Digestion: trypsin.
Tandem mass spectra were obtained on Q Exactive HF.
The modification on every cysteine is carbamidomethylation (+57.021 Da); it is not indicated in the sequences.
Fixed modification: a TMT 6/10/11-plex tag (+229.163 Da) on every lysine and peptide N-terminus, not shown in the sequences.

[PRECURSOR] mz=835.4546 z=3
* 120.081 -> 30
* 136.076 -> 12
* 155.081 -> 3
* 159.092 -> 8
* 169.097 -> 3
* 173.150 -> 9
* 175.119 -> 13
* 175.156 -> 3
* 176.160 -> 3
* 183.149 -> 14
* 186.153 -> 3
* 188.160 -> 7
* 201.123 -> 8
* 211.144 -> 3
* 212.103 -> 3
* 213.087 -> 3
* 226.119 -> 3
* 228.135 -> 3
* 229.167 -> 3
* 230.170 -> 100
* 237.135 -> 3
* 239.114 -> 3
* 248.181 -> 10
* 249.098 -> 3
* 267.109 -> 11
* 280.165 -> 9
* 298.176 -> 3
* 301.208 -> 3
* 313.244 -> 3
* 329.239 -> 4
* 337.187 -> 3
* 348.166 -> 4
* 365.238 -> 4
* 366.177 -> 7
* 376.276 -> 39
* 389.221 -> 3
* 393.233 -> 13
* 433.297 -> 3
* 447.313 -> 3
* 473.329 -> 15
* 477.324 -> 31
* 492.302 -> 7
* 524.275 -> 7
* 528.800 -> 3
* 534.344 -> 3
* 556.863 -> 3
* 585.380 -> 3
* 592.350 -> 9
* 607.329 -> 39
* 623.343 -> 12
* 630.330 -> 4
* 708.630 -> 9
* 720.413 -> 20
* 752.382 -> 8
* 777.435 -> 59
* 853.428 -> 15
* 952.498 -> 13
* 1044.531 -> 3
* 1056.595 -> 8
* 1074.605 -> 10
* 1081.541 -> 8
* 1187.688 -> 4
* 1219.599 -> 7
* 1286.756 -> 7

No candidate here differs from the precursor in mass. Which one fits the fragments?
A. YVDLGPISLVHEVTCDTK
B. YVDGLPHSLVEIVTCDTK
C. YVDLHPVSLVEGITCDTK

Chosen: A (YVDLGPISLVHEVTCDTK). b and y ions that find a matching peak: 15 for A, 10 for B and 9 for C.

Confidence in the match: 99%
What each peak is:
376.276  y_1 +K
477.324  y_2 +T
592.350  y_3 +D
752.382  y_4 +C
853.428  y_5 +T
952.498  y_6 +V
1081.541  y_7 +E
393.233  b_1 +Y
492.302  b_2 +V
607.329  b_3 +D
720.413  b_4 +L
777.435  b_5 +G
1074.605  b_8 +PIS
1187.688  b_9 +L
1286.756  b_10 +V
1056.595  b_8-H2O
365.238  a_1
155.081  int. GP
183.149  int. PI-CO
201.123  int. IS
211.144  int. PI
237.135  int. VH
239.114  int. HE-CO
249.098  int. HE-H2O
267.109  int. HE
280.165  int. PIS-H2O
298.176  int. PIS
348.166  int. VHE-H2O
366.177  int. VHE
136.076  imm(Y)
230.170  whole tag